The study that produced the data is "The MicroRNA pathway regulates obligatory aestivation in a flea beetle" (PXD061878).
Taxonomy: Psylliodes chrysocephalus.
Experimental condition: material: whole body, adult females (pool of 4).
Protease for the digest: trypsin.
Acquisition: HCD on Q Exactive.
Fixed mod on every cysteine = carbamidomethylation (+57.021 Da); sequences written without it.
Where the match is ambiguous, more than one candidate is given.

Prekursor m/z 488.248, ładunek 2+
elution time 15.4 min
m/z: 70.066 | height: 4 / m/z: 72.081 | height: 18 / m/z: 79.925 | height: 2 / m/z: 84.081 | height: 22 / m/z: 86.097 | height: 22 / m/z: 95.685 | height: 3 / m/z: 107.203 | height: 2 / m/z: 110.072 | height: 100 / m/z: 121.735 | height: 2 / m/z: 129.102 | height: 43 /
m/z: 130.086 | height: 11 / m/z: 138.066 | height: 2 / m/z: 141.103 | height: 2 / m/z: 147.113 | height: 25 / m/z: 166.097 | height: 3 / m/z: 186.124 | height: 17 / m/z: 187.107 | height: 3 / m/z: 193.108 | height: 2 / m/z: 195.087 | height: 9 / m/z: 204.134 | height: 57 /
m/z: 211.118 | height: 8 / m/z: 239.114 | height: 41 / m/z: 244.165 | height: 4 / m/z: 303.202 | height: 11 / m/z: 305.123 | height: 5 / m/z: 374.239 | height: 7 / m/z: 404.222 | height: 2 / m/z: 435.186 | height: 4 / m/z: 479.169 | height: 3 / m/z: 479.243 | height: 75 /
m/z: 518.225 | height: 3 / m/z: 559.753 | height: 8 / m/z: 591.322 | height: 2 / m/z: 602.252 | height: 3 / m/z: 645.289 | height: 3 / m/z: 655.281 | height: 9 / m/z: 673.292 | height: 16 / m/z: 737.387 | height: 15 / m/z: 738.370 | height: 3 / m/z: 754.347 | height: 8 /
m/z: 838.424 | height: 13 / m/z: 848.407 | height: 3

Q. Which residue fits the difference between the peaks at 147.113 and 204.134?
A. Difference 57.021, in line with glycine (G) (residue mass 57.021).

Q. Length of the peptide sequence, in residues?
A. A total of 9 residues.

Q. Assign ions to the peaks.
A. imm(H) = 110.072, p-H2O^2 = 479.243, y(2) = 204.134, y(1)-H2O = 129.102, b(2) = 239.114, y(1) = 147.113, imm(K-NH3) = 84.081, imm(V) = 72.081, y(2)-H2O = 186.124, b(6) = 673.292, y(7) = 737.387, y(8) = 838.424, y(1)-NH3 = 130.086, y(3) = 303.202, b(6)-H2O = 655.281, a(2) = 211.118, b(7)-H2O = 754.347, y(4) = 374.239, int FSEA = 435.186, y(2)-NH3 = 187.107, b(5) = 602.252

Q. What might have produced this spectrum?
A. HTFSEAVGK
Conf.: 0.99

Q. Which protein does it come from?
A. Isopropylmalate dehydrogenase-like domain-containing protein (PSYICH_LOCUS6603, A0A9P0CSI2), residues 533 to 541.

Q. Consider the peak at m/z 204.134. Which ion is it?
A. m/z 204.134 is due to y(2), that is, the last 2 residues (GK), charge 1+.

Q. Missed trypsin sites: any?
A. None.

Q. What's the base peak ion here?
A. The signal at m/z 110.072 is annotated imm(H): the immonium ion of histidine.